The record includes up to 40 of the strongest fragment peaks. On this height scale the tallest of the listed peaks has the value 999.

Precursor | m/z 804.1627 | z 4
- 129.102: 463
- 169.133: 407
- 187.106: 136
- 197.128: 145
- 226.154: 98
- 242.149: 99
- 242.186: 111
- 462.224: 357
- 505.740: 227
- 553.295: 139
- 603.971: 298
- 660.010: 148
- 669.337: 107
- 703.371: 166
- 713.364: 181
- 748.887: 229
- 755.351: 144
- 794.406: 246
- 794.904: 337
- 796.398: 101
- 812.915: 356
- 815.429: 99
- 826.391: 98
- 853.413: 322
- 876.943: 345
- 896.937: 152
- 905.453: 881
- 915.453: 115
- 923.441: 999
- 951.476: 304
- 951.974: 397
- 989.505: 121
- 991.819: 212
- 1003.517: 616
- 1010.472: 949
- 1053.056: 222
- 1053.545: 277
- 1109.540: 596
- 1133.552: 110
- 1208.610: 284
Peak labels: 553.295 is y(4); 755.351 is y(6); 826.391 is y(7); 923.441 is y(8); 462.224 is y(8)++; 1010.472 is y(9); 505.740 is y(9)++; 1109.540 is y(10); 1208.610 is y(11); 242.186 is b(2); 713.364 is b(12)++; 748.887 is b(13)++; 812.915 is b(14)++; 876.943 is b(15)++; 905.453 is b(16)++; 603.971 is b(16)+++; 1003.517 is b(18)++; 1053.056 is b(19)++; 129.102 is y(1)-H2O; 187.106 is y(3)-NH3++; 896.937 is b(16)-NH3++; 169.133 is internal-PV-CO; 197.128 is internal-PV
Candidate: LKELAQRQEEEAAQQGPVVVSPASDYKDK, strong
Calculated mass: 3212.6313 Da; Taxon: Homo sapiens; Residues whose order the peaks leave open: L1-K2, E3-A12, P17-V18, S24-D25, Y26-K29

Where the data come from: The biological source of the sample is Homo sapiens. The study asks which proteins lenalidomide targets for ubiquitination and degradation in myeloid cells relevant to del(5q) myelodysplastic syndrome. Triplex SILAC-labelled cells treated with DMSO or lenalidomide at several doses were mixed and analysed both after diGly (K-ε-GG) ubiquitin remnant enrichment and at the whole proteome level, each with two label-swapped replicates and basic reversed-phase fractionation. The enzyme used for digestion was trypsin. The fragmentation method was HCD.